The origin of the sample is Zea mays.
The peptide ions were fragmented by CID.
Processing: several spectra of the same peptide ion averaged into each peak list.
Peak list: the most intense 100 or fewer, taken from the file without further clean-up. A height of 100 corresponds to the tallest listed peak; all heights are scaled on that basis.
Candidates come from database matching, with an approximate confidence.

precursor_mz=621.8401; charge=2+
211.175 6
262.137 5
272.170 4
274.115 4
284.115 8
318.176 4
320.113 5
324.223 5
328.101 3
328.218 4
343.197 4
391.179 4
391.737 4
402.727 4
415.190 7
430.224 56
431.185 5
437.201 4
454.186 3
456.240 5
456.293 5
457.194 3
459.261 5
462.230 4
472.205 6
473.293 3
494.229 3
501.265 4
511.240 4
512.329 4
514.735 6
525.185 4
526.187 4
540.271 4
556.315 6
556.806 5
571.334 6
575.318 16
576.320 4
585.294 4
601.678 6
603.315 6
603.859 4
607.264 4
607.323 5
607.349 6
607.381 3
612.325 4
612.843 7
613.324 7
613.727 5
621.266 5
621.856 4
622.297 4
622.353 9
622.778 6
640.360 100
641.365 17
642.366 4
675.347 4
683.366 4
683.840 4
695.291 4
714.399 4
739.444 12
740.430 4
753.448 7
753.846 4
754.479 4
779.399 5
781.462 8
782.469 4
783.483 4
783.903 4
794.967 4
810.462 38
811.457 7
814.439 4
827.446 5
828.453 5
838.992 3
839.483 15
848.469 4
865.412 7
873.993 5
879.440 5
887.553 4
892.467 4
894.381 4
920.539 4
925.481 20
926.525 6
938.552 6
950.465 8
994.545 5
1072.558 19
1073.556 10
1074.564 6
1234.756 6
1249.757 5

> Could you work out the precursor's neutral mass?
1241.666 Da, found by subtracting 1.00728 from the m/z and multiplying the difference by 2.

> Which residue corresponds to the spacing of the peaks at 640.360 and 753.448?
The gap amounts to 113.088; the matching residue is leucine or isoleucine (L/I) at residue mass 113.084.

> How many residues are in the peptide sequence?
Residue count: 12.

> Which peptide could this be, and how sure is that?
GIFDGLPIPADK (99%)

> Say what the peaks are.
262.137,y2
284.115,int PAD
318.176,b3
324.223,int LPI
415.190,b4-H2O
430.224,y4
472.205,b5-H2O
575.318,a6
576.320,a6 iso1
585.294,b6-H2O
603.315,b6
613.324,precursor-NH3^2
640.360,y6
641.365,y6 iso1
642.366,y6 iso2
753.448,y7
810.462,y8
811.457,y8 iso1
892.467,b9-H2O
925.481,y9
1072.558,y10
1073.556,y10 iso1
1074.564,y10 iso2